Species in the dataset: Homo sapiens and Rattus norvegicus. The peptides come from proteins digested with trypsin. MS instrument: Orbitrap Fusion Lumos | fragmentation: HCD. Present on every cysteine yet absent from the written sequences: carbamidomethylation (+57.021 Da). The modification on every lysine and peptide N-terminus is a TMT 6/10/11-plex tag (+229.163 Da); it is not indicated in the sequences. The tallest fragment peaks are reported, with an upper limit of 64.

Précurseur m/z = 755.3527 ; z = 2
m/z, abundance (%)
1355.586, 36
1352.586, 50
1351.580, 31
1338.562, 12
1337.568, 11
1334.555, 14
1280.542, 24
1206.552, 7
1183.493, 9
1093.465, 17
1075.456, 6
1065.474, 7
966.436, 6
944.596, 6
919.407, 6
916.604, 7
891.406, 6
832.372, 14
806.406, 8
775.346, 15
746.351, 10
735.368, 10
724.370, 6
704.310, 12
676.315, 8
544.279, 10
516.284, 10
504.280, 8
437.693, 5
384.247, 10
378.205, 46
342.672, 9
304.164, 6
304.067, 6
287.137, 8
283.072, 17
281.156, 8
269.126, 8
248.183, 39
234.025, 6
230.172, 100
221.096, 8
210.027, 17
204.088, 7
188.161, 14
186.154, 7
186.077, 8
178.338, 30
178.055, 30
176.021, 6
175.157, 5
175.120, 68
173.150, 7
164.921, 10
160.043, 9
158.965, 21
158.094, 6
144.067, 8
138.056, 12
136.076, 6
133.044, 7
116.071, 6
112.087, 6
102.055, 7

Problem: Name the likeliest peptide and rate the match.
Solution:
1. PGCCAGSSSLER | 99%

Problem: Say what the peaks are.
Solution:
- 175.120: y1
- 304.164: y2
- 504.280: y4
- 735.368: y7
- 806.406: y8
- 966.436: y9
- 1183.493: y11
- 384.247: b2
- 544.279: b3
- 704.310: b4
- 775.346: b5
- 832.372: b6
- 919.407: b7
- 1093.465: b9
- 1206.552: b10
- 158.094: y1-NH3
- 287.137: y2-NH3
- 1075.456: b9-H2O
- 516.284: a3
- 676.315: a4
- 891.406: a7
- 1065.474: a9
- 746.351: prec-H2O²⁺
- 102.055: E immonium
- 112.087: R-NH3 immonium
- 133.044: C(cam) immonium
- 230.172: whole tag

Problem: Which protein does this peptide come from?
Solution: Semaphorin-6A (SEMA6A, Q9H2E6, Homo sapiens), residues 366 to 377.